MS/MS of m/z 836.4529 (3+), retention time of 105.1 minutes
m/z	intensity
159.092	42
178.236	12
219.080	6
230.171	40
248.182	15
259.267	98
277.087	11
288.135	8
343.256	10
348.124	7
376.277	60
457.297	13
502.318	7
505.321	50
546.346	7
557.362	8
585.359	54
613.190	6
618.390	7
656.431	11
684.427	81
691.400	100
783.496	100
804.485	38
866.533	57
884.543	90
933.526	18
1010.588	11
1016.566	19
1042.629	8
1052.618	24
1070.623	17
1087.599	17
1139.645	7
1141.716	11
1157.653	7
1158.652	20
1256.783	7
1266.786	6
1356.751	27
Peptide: (+229.16)-INQVVTWSQAAM(+15.99)EIWEK(+229.16)
Reliability: 0.99
Not ruled out: none
Formula: C108[13C]8H181N25[15N]2O32S | Precursor error: +2.9 ppm | Explained intensity: 82% | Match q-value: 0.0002 | Order taken from the database: Q9-A10, A11-M12
Interpreted peaks:
m/z 159.092: imm. W
m/z 219.080: internal-AM(+15.99)
m/z 230.171: whole tag
m/z 277.087: internal-M(+15.99)E
m/z 288.135: internal-TW
m/z 343.256: b(1)
m/z 348.124: internal-AM(+15.99)E
m/z 376.277: y(1)
m/z 457.297: b(2)
m/z 505.321: y(2)
m/z 557.362: a(3)
m/z 585.359: b(3)
m/z 656.431: a(4)
m/z 684.427: b(4)
m/z 691.400: y(3)
m/z 783.496: b(5)
m/z 804.485: y(4)
m/z 866.533: b(6)-H2O
m/z 884.543: b(6)
m/z 933.526: y(5)
m/z 1016.566: y(6)-CH4SO
m/z 1042.629: a(7)
m/z 1052.618: b(7)-H2O
m/z 1070.623: b(7)
m/z 1087.599: y(7)-CH4SO
m/z 1139.645: b(8)-H2O
m/z 1157.653: b(8)
m/z 1356.751: b(10)

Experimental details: The sample was taken from Bacillus subtilis PY79. The sample: strain: PY79; material: mature spores; extract: high pH reversed-phase peptide fraction; fraction: 7. Proteins were digested with trypsin. The instrument used was Orbitrap Fusion.